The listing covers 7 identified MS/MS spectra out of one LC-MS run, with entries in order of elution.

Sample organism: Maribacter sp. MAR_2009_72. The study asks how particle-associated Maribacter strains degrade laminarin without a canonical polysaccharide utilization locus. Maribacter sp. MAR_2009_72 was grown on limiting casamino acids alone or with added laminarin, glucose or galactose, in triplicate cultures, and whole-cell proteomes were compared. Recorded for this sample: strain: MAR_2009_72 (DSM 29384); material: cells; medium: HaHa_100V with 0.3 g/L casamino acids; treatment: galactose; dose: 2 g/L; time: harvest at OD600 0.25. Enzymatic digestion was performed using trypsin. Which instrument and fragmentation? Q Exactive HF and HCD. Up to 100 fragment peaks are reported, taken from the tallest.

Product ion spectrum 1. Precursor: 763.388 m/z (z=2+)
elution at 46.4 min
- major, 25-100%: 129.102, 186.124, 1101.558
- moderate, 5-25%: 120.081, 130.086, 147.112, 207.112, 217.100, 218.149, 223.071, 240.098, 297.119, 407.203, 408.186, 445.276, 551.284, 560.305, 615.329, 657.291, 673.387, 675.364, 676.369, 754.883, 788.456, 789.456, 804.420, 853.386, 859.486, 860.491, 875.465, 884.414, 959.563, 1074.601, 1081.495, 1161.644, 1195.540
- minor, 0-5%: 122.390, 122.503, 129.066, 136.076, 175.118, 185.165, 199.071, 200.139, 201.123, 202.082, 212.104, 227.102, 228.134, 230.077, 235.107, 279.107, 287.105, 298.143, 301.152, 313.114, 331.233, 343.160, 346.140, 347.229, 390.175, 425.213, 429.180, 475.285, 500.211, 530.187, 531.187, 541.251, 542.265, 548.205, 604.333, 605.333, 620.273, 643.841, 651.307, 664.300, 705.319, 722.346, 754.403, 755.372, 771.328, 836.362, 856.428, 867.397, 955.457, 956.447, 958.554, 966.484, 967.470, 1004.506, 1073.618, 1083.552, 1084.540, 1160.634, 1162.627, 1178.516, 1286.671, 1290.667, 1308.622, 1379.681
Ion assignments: y1 (147.112); y2 (218.149); y3 (331.233); y4 (445.276); y5 (560.305); y6 (673.387); y7 (804.420); y8 (875.465); y9 (1004.506); y10 (1101.558); y10++ (551.284); y11++ (615.329); y12 (1286.671); y12++ (643.841); b2 (240.098); b3 (297.119); b4 (425.213); b6 (651.307); b7 (722.346); b8 (853.386); b10 (1081.495); b10++ (541.251); b11 (1195.540); b12 (1308.622); y1-H2O (129.102); y1-NH3 (130.086); y2-H2O (200.139); y2-NH3 (201.123); y10-H2O (1083.552); y10-NH3 (1084.540); b2-NH3 (223.071); b3-H2O (279.107); b4-H2O (407.203); b4-NH3 (408.186); b7-NH3 (705.319); b8-NH3 (836.362); b11-NH3 (1178.516); a2 (212.104); internal-GK (186.124); internal-DN-CO (202.082); internal-PE (227.102); internal-NI (228.134); internal-DN (230.077); internal-LDN (343.160); internal-PEAM (429.180); internal-PEAML (542.265); internal-PEAMLD (657.291)
Call: QE[Dehydrated]GKPEAMLDNIAK (90%)
Modifications: dehydration on E2; Explained intensity: 68%; Precursor neutral mass: 1524.761 Da

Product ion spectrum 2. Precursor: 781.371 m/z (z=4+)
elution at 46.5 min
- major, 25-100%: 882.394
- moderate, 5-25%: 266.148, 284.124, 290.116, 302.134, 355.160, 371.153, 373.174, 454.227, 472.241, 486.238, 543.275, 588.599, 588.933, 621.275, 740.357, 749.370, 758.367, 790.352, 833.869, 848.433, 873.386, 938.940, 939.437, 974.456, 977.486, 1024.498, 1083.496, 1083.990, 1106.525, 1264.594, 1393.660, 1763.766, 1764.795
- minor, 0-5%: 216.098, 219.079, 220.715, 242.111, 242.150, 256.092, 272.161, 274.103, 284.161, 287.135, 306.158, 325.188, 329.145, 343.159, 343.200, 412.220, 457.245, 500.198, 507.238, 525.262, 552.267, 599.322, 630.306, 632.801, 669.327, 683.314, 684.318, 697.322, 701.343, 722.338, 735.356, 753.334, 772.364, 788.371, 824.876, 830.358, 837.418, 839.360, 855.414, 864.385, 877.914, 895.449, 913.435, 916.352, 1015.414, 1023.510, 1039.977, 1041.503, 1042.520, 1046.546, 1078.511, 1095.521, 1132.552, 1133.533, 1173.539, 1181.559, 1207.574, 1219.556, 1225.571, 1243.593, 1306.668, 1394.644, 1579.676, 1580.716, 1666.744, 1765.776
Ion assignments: y2 (306.158); y4 (507.238); y5 (621.275); y6 (749.370); y7 (848.433); y8 (977.486); y9 (1106.525); y10 (1207.574); y11 (1264.594); y11++ (632.801); y12++ (697.322); y14 (1579.676); y14++ (790.352); y15 (1666.744); y15++ (833.869); y16 (1763.766); y16++ (882.394); y16+++ (588.599); y17++ (938.940); y18++ (974.456); y19++ (1039.977); y20++ (1083.496); y22++ (1181.559); b3 (302.134); b4 (373.174); b5 (472.241); b6 (543.275); b7 (630.306); b8 (758.367); b9 (855.414); b13 (1243.593); y13-NH3++ (753.334); y15-H2O++ (824.876); y16-H2O++ (873.386); b3-H2O (284.124); b4-H2O (355.160); b5-H2O (454.227); b6-H2O (525.262); b8-H2O (740.357); b9-H2O (837.418); b11-H2O (1023.510); b11-NH3 (1024.498); b13-H2O (1225.571); internal-SQ (216.098); internal-SM (219.079); internal-PSG (242.111); internal-AVA (242.150); internal-SGE-H2O (256.092); internal-PVS-H2O (266.148); internal-TAV (272.161); internal-SGE (274.103); internal-PVS (284.161); internal-ASQ (287.135); internal-SMA (290.116); internal-QPV (325.188); internal-PSGE (371.153); internal-SQPV (412.220); internal-PVSMA (486.238); internal-PSGEE (500.198); internal-PVSMAL (599.322); y16+++ iso1 (588.933); y17++ iso1 (939.437); y20++ iso1 (1083.990)
Call: AETAVASQPVSMALPSGEEGTEEVKNSNMR as its M+3 isotope (99%)
Modifications: none; Explained intensity: 83%; Precursor neutral mass: 3121.455 Da (M+3 peak)

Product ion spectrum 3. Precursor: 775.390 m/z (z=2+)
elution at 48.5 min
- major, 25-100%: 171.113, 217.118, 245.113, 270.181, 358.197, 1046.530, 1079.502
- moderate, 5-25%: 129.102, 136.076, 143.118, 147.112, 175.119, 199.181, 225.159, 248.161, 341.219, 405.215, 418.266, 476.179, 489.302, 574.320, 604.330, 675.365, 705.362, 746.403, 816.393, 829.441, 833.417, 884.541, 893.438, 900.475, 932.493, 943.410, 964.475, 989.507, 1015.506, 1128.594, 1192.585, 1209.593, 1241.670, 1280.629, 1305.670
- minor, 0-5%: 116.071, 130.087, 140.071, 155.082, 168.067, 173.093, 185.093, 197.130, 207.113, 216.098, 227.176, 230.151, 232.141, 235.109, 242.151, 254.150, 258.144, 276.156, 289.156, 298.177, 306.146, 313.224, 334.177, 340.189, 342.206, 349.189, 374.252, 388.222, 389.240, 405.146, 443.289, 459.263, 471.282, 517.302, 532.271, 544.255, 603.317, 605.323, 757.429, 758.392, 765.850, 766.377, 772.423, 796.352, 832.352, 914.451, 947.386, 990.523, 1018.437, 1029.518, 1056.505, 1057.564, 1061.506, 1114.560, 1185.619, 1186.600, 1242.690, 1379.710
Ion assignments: y1 (147.112); y2 (248.161); y4 (418.266); y5 (489.302); y6 (604.330); y7 (675.365); y8 (746.403); y9 (893.438); y10 (964.475); y11 (1079.502); y12 (1192.585); y13 (1305.670); b2 (245.113); b3 (358.197); b4 (471.282); y1-H2O (129.102); y1-NH3 (130.087); y2-H2O (230.151); y9-CH4SO (829.441); y10-CH4SO (900.475); y11-CH4SO (1015.506); y12-CH4SO (1128.594); y13-CH4SO (1241.670); b3-H2O (340.189); a2 (217.118); a4 (443.289); internal-GI-CO (143.118); internal-GI (171.113); internal-LI-CO (199.181); internal-LI (227.176); internal-AGI (242.151); internal-DAM[Oxidation]A (405.146)
Call: TE[Methyl]LIDAM[Oxidation]AADAGITK (85%) or none of these (15%)
Modifications: methylation on E2 and oxidation on M7; Explained intensity: 56%; Precursor neutral mass: 1548.765 Da

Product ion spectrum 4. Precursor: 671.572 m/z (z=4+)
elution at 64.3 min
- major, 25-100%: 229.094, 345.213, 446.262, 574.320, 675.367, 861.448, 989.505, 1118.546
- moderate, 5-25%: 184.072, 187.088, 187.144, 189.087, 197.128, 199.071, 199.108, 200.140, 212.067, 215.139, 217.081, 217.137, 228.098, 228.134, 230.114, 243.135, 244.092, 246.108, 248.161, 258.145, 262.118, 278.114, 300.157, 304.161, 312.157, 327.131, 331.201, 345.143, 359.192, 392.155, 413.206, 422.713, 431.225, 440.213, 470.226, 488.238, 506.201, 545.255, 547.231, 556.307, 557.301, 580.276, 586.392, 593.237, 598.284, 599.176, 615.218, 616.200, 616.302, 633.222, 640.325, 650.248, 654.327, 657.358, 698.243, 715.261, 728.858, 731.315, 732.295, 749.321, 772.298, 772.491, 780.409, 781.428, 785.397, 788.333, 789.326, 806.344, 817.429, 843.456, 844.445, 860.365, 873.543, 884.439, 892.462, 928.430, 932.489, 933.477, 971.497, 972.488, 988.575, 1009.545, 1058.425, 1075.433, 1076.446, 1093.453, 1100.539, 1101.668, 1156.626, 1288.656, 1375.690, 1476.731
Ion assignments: y2 (248.161); y3 (345.213); y4 (446.262); y5 (574.320); y6 (675.367); y7 (861.448); y7++ (431.225); y8 (932.489); y9 (989.505); y10 (1118.546); y12 (1288.656); y13 (1375.690); y14 (1476.731); b2 (229.094); b3 (392.155); b4 (506.201); b5 (593.237); b6 (650.248); b7 (749.321); b8 (806.344); b11 (1093.453); y5-H2O (556.307); y5-NH3 (557.301); y6-H2O (657.358); y7-NH3++ (422.713); y9-H2O (971.497); y9-NH3 (972.488); y10-H2O (1100.539); b2-NH3 (212.067); b6-NH3 (633.222); b7-H2O (731.315); b7-NH3 (732.295); b8-H2O (788.333); b8-NH3 (789.326); b9-NH3 (860.365); b11-H2O (1075.433); internal-TI-CO (187.144); internal-TS (189.087); internal-TI-H2O (197.128); internal-DT-H2O (199.071); internal-TP (199.108); internal-TI (215.139); internal-DT (217.081); internal-TSG-H2O (228.098); internal-VGA (228.134); internal-TQ (230.114); internal-LE (243.135); internal-GAD (244.092); internal-TSG (246.108); internal-SGL (258.145); internal-NY (278.114); internal-GLE (300.157); internal-GADT (345.143); internal-ITSG (359.192); b11-H2O iso1 (1076.446)
Call: NNYNSGVGADTITSGLEGAWTQTPTK as its M+1 isotope (99%)
Modifications: none; Explained intensity: 72%; Precursor neutral mass: 2682.259 Da (M+1 peak)

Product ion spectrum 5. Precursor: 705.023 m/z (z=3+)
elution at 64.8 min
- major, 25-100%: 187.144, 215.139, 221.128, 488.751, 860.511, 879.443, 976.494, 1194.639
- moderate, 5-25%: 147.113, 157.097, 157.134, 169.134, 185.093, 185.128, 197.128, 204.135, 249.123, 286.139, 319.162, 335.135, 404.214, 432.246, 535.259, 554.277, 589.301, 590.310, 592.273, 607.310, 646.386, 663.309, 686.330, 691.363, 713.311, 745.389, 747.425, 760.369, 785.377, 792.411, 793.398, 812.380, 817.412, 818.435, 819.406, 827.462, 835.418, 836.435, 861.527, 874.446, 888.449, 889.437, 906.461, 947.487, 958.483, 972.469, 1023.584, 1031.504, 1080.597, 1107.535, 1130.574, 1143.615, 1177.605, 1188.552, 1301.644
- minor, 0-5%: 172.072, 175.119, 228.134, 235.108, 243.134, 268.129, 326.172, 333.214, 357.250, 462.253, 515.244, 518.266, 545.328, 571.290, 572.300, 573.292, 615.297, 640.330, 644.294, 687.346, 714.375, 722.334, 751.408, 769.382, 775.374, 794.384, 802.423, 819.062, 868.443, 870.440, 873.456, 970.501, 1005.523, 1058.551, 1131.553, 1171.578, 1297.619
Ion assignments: y1 (147.113); y3 (333.214); y4 (462.253); y5 (590.310); y6 (691.363); y7 (792.411); y8 (879.443); y9 (976.494); y9++ (488.751); y10 (1107.535); y10++ (554.277); y16++ (870.440); b2 (185.128); b6 (607.310); b8 (835.418); b9 (906.461); b10 (1005.523); y5-H2O (572.300); y5-NH3 (573.292); y7-NH3 (775.374); y9-H2O (958.483); b6-H2O (589.301); b8-H2O (817.412); b9-H2O (888.449); a2 (157.134); internal-DAV (286.139); internal-PSTTQ (515.244); internal-PSTTQE (644.294)
Call: LASTSFIDAVMPSTTQESVK as its M+1 isotope (99%)
Modifications: none; Explained intensity: 36%; Precursor neutral mass: 2112.047 Da (M+1 peak)

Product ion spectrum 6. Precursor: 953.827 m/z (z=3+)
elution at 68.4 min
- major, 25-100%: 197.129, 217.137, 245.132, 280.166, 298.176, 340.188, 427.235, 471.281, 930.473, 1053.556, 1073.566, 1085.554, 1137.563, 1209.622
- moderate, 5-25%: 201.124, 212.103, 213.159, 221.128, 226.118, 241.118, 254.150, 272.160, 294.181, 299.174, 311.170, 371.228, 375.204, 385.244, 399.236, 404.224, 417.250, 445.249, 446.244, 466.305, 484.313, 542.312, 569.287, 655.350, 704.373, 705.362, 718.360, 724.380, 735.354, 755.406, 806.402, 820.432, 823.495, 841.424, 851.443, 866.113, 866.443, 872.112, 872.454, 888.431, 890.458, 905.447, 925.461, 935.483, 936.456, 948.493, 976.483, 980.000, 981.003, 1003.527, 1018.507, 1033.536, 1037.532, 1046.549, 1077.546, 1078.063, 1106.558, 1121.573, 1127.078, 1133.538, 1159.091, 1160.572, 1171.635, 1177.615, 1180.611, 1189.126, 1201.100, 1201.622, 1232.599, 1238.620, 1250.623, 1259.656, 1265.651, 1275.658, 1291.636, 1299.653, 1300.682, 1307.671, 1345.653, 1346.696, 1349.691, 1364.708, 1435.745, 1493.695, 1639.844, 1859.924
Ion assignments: y2 (294.181); y5 (655.350); y9 (1137.563); y9++ (569.287); y10 (1265.651); y11 (1364.708); y12 (1435.745); y14 (1639.844); y14++ (820.432); y16 (1859.924); y16++ (930.473); y17++ (980.000); y19++ (1085.554); y20++ (1159.091); y21++ (1209.622); y23++ (1307.671); y23+++ (872.112); b2 (245.132); y9-CH4SO (1073.566); y11-H2O (1346.696); y19-CH4SO++ (1053.556); y21-CH4SO++ (1177.615); y21-NH3++ (1201.100); y22-NH3++ (1250.623); b11-H2O (1201.622); a2 (217.137); internal-PVT-H2O (280.166); internal-PVT (298.176); internal-PNV (311.170); internal-GFAV (375.204); y23+++ iso1 (872.454)
Call: IMPVTFPNVGYGFAVKPQQETM[Oxidation]LFK as its M+1 isotope (99%)
Modifications: oxidation on M22; Explained intensity: 45%; Precursor neutral mass: 2858.459 Da (M+1 peak)

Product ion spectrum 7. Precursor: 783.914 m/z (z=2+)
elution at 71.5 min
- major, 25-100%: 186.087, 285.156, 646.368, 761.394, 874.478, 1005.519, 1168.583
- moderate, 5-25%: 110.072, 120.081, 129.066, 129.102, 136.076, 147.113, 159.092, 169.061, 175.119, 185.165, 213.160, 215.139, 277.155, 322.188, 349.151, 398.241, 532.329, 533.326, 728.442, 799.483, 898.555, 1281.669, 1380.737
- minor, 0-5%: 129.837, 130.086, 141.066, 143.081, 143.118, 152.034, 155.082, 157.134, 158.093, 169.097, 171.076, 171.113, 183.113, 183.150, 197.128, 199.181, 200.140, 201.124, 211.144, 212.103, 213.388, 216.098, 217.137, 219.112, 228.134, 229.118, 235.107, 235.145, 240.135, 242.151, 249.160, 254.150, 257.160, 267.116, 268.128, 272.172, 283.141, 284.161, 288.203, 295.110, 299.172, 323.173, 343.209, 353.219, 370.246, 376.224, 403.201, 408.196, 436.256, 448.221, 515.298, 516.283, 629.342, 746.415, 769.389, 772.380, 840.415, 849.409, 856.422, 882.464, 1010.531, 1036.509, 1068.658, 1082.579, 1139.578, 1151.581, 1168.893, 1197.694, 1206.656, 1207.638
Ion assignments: y1 (175.119); y2 (322.188); y4 (532.329); y5 (646.368); y6 (761.394); y7 (874.478); y8 (1005.519); y9 (1168.583); y10 (1281.669); y11 (1380.737); b2 (186.087); b3 (285.156); b4 (398.241); y4-NH3 (515.298); y5-NH3 (629.342); b2-NH3 (169.061); b3-NH3 (268.128); a2 (158.093); a3 (257.160); a4 (370.246); internal-PL-CO (183.150); internal-VI-CO (185.165); internal-QV-CO (200.140); internal-ID-CO (201.124); internal-PL (211.144); internal-NP (212.103); internal-VI (213.160); internal-QV (228.134); internal-ID (229.118); internal-IY-CO (249.160); internal-YM-CO (267.116); internal-IY (277.155); internal-YM (295.110); internal-VIY (376.224); internal-IYM (408.196); imm. F (120.081); imm. Y (136.076)
Call: GQVIYMIDNPLFR as its M+1 isotope (99%)
Modifications: none; Explained intensity: 71%; Precursor neutral mass: 1565.813 Da (M+1 peak)